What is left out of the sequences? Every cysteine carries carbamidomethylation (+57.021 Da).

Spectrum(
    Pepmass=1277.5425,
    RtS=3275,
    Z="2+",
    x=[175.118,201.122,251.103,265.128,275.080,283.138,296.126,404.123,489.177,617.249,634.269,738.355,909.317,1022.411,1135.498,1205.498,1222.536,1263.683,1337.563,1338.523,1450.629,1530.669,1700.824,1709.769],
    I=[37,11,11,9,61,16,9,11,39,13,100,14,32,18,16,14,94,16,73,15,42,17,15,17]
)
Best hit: NCVDINECVLN[+0.9840]SLLCDNGQCR (very strong)
Chemical formula: C99H164N32O39S4
Calculated mass: 2553.0716 Da
Error: -0.5 ppm
Intensity explained: 83%
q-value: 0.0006
Protein: Fibrillin-1 (FBN1, P35555)
Residues: 762-782
Neutral mass: 2553.070 Da
Residues whose order the peaks leave open: N1-C2, V3-D4, I5-E7, C8-V9, C15-D16, N17-C20
Interpreted peaks: y5 (634.269); y10 (1222.536); y11 (1337.563); b2 (275.080); y12 (1450.629); b4 (489.177); y1 (175.118); y7 (909.317); y8 (1022.411); y14 (1709.769); y9 (1135.498); y10-NH3 (1205.498); y5-NH3 (617.249); internal NEC (404.123); internal SL (201.122)

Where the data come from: Sampled organism(s): Homo sapiens. Experimental condition: material: skin, forearm (sun-exposed). The sample was digested using trypsin. The data come from LTQ Orbitrap Velos.